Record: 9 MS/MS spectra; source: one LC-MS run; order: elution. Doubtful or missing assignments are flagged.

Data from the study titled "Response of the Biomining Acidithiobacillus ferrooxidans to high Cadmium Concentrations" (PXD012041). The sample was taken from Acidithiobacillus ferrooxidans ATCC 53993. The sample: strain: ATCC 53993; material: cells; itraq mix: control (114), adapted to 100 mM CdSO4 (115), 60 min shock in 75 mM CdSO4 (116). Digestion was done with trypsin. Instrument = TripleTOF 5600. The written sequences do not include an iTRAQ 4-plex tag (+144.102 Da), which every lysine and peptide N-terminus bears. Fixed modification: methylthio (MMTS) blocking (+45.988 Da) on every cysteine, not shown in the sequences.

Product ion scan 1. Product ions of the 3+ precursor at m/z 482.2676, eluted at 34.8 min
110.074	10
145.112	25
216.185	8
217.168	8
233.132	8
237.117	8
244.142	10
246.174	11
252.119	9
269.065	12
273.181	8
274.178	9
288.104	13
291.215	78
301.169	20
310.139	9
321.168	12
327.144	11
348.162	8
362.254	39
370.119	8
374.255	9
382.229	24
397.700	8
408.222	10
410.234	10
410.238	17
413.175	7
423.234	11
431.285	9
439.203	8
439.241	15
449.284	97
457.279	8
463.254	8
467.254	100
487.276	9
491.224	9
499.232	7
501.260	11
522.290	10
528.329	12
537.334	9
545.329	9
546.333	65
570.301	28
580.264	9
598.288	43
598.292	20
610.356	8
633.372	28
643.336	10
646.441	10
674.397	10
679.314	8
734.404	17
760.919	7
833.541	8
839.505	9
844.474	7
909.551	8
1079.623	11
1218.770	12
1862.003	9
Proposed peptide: AGHGMITSPSAK (0.99)
Peaks accounted for: 291.215 (y1) | 362.254 (y2) | 382.229 (a3) | 410.234 (b3) | 449.284 (y3) | 467.254 (b4) | 528.329 (y4-H2O) | 546.333 (y4) | 598.288 (b5) | 633.372 (y5) | 734.404 (y6)

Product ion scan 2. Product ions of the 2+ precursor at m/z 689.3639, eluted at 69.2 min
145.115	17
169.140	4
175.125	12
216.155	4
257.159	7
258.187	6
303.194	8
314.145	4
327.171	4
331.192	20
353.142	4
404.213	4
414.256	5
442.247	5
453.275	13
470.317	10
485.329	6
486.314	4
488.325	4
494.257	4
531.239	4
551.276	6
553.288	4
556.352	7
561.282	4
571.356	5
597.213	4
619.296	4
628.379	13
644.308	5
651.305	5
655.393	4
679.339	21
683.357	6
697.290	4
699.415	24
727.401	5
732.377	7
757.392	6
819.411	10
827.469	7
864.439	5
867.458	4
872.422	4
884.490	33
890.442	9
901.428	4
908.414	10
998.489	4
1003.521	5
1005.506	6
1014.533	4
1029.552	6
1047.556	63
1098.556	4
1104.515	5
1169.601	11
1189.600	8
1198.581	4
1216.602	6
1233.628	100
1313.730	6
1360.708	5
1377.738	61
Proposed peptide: WYGQAGTPVVR (0.99)
Peaks accounted for: 257.159 (y2-NH3) | 303.194 (a1) | 314.145 (int GQAG) | 331.192 (b1) | 453.275 (y4-NH3) | 470.317 (y4) | 494.257 (b2) | 551.276 (b3) | 571.356 (y5) | 628.379 (y6) | 679.339 (b4) | 699.415 (y7) | 827.469 (y8) | 867.458 (y9-NH3) | 884.490 (y9) | 890.442 (b7-H2O) | 1005.506 (b8) | 1029.552 (y10-H2O) | 1047.556 (y10) | 1377.738 (precursor)

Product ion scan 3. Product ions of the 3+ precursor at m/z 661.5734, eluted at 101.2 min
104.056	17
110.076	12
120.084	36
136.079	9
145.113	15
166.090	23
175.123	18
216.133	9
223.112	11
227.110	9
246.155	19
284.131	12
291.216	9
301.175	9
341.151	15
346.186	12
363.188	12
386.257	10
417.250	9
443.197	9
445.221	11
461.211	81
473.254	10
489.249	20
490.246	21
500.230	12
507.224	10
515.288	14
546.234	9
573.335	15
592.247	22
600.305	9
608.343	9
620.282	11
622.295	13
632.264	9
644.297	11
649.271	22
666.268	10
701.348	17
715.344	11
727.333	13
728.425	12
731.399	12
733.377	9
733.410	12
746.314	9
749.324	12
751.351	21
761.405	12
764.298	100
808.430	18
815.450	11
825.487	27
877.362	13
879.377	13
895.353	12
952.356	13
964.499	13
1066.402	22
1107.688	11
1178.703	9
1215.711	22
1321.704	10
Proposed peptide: SGGDMGDMGGGMGGMGGM(+15.99)GGF (0.30); SGGDMGDMGGGMGGM(+15.99)GGMGGF (0.30); SGGDMGDMGGGM(+15.99)GGMGGMGGF (0.30)
Peaks accounted for (best match): 223.112 (y2) | 346.186 (b3) | 443.197 (b4-H2O) | 461.211 (b4) | 592.247 (b5) | 649.271 (b6) | 764.298 (b7) | 895.353 (b8) | 952.356 (b9) | 1066.402 (b11)

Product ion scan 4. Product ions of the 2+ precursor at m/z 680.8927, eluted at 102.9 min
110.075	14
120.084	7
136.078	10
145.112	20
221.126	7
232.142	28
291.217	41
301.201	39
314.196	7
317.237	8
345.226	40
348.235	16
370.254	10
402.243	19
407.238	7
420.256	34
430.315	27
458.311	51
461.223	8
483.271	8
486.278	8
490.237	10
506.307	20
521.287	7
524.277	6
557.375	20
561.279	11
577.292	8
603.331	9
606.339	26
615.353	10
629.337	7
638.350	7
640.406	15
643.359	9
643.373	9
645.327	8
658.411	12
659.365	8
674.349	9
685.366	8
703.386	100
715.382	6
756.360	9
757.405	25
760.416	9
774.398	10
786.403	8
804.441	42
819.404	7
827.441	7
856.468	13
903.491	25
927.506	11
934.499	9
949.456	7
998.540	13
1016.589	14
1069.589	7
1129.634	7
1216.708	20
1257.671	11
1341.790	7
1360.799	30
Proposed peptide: SLLVTPWEK (0.99)
Peaks accounted for: 232.142 (b1) | 291.217 (y1) | 345.226 (b2) | 402.243 (y2-H2O) | 420.256 (y2) | 430.315 (a3) | 458.311 (b3) | 557.375 (b4) | 606.339 (y3) | 640.406 (b5-H2O) | 685.366 (y4-H2O) | 703.386 (y4) | 804.441 (y5) | 903.491 (y6) | 1016.589 (y7)

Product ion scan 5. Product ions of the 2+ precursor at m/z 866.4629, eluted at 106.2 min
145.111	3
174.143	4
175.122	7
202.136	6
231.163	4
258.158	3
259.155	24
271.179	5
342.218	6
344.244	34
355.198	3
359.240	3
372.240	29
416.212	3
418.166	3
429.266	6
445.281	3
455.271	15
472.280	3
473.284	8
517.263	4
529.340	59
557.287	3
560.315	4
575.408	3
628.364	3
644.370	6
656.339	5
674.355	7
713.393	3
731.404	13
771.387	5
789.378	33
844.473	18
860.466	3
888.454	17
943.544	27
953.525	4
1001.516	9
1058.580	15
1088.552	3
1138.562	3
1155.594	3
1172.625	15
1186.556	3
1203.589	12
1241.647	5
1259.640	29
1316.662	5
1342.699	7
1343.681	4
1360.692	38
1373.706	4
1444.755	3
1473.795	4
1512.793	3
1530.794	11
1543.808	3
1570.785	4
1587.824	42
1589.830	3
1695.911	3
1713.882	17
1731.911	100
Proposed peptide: GGITSNDVLSDGLALR (0.99)
Peaks accounted for: 175.122 (y1) | 259.155 (b2) | 271.179 (y2-NH3) | 342.218 (y3-NH3) | 344.244 (a3) | 359.240 (y3) | 372.240 (b3) | 416.212 (int ITSN) | 455.271 (b4-H2O) | 472.280 (y9++) | 473.284 (b4) | 529.340 (y5) | 560.315 (b5) | 644.370 (y6) | 656.339 (b6-H2O) | 674.355 (b6) | 713.393 (y7-H2O) | 731.404 (y7) | 771.387 (b7-H2O) | 789.378 (b7) | 844.473 (y8) | 888.454 (b8) | 943.544 (y9) | 1058.580 (y10) | 1088.552 (b10) | 1155.594 (y11-NH3) | 1172.625 (y11) | 1186.556 (b11-NH3) | 1203.589 (b11) | 1241.647 (y12-H2O) | 1259.640 (y12) | 1342.699 (y13-H2O) | 1343.681 (y13-NH3) | 1360.692 (y13) | 1373.706 (b13) | 1444.755 (b14) | 1473.795 (y14) | 1512.793 (y15-H2O) | 1530.794 (y15)

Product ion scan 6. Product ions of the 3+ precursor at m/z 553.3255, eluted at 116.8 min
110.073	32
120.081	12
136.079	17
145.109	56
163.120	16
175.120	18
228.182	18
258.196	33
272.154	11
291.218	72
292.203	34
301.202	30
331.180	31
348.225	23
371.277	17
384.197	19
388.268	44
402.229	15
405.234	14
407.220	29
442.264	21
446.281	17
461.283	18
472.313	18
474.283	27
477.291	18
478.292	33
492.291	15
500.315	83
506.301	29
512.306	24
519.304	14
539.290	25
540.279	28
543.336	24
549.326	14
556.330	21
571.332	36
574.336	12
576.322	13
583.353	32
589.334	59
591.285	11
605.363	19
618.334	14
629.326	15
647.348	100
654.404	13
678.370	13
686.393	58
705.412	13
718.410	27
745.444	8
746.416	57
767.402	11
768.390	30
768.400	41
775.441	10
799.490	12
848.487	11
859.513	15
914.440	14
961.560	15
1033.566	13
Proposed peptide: LLEM(+15.99)VILPGGSKP (0.99)
Peaks accounted for: 145.109 (intact tag) | 258.196 (b1) | 371.277 (b2) | 388.268 (y2) | 500.315 (b3) | 571.332 (y5-H2O) | 583.353 (b4-CH4SO) | 589.334 (y5) | 647.348 (b4) | 686.393 (y6) | 746.416 (b5) | 799.490 (y7) | 859.513 (b6)

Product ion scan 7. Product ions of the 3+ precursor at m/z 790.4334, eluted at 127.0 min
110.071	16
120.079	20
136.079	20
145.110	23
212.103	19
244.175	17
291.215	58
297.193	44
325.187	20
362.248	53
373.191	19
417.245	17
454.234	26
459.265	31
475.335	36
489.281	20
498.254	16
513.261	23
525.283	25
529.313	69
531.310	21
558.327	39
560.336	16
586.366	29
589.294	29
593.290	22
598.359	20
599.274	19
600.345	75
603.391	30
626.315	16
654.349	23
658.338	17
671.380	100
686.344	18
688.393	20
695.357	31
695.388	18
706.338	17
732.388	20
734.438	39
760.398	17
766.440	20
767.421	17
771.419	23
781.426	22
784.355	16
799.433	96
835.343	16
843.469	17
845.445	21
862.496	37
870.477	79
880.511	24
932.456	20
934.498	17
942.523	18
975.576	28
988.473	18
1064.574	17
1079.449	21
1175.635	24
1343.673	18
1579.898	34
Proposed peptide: VIGDAAQAPGGIEALQMQLAK (0.99)
Peaks accounted for: 145.110 (intact tag) | 212.103 (int PGG) | 244.175 (b1) | 291.215 (y1) | 325.187 (int PGGI) | 362.248 (y2) | 373.191 (int LQM) | 475.335 (y3) | 529.313 (b4) | 586.366 (y4-NH3) | 600.345 (b5) | 603.391 (y4) | 671.380 (b6) | 734.438 (y5) | 781.426 (b7-H2O) | 799.433 (b7) | 862.496 (y6) | 870.477 (b8) | 975.576 (y7) | 1175.635 (y9)

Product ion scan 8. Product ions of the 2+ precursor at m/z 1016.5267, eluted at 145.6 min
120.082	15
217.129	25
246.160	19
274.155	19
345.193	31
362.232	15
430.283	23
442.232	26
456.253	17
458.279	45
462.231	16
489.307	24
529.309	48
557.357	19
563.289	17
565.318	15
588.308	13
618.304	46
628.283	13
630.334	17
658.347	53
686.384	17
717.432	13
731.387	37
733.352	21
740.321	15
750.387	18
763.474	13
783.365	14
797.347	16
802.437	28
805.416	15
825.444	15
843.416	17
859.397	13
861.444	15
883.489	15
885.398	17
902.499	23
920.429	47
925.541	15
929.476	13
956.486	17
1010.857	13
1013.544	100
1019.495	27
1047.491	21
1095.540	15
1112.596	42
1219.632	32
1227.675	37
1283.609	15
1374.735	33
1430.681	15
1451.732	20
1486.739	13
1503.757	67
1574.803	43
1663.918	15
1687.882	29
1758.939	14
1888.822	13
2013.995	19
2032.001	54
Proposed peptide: EALAEFDVPILQAGMQR (0.90)
Peaks accounted for: 120.082 (immonium F) | 246.160 (a1) | 274.155 (b1) | 345.193 (b2) | 430.283 (a3) | 458.279 (b3) | 529.309 (b4) | 658.347 (b5) | 805.416 (b6) | 1013.544 (y9) | 1227.675 (y11) | 1374.735 (y12) | 1486.739 (y13-NH3) | 1503.757 (y13) | 1574.803 (y14) | 1687.882 (y15) | 1758.939 (y16)

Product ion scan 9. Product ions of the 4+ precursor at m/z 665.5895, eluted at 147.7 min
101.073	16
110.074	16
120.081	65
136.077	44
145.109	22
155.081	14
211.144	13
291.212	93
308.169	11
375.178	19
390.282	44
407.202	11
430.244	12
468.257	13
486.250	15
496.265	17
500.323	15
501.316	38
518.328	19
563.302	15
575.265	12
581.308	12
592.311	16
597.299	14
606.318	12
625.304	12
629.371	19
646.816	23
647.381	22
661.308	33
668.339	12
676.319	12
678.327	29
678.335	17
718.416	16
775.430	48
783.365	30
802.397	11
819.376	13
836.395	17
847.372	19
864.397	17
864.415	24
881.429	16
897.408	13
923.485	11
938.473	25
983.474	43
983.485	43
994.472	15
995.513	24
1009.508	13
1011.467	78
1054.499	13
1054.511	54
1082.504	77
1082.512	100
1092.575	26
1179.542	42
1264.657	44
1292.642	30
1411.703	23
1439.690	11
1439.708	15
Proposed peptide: FDRDWFAPLFQPGYGAEQVK (0.99)
Peaks accounted for: 120.081 (immonium F) | 136.077 (immonium Y) | 145.109 (intact tag) | 155.081 (int PG) | 211.144 (int PL) | 291.212 (y1) | 390.282 (y2) | 407.202 (b2) | 501.316 (y3-NH3) | 563.302 (b3) | 629.371 (y4-H2O) | 646.816 (b9++) | 647.381 (y4) | 661.308 (b4-NH3) | 678.335 (b4) | 718.416 (y5) | 775.430 (y6) | 847.372 (b5-NH3) | 864.415 (b5) | 983.474 (a6) | 995.513 (y8) | 1011.467 (b6) | 1054.511 (a7) | 1082.512 (b7) | 1092.575 (y9) | 1264.657 (a9) | 1292.642 (b9) | 1439.708 (b10)